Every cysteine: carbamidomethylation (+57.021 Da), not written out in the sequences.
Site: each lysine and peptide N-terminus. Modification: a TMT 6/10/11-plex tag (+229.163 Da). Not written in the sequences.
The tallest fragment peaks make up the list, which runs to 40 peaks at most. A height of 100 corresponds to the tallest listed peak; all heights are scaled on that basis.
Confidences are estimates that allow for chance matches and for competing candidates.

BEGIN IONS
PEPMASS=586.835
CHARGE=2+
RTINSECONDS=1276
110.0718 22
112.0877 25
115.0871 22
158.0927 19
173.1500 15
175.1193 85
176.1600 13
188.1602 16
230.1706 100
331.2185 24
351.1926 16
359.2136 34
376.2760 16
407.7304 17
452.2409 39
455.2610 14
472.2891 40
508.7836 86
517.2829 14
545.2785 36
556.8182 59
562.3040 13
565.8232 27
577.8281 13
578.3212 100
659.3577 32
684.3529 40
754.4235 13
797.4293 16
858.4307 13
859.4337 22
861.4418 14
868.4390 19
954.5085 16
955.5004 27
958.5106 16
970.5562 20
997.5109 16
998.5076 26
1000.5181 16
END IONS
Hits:
  EGERPSLR, high
Bonds covered: 4 of 7
From protein: Eukaryotic translation initiation factor 3 subunit M (Eif3m, Q99JX4)
Location: 95-102
Precursor neutral mass: 1171.655 Da
Residues the ladder does not order: G2-E3, P5-L7
Marked peaks:
- y1, 175.12
- y4, 472.29
- y7^2+, 407.73
- b1, 359.21
- b3, 545.28
- b4^2+, 351.19
- y1-NH3, 158.09
- y4-NH3, 455.26
- y7-NH3, 797.43
- b4-NH3, 684.35
- b6-NH3, 868.44
- a1, 331.22
- a3, 517.28
- parent-H2O^2+, 577.83
- parent-NH3^2+, 578.32
- imm(R-NH3), 112.09
- whole tag, 230.17

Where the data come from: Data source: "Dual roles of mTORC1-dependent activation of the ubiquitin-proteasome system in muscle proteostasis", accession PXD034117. The sample material stems from Mus musculus. Experimental condition: material: skeletal muscle. Peptides were generated by digestion with trypsin. Spectrometer: Q Exactive HF.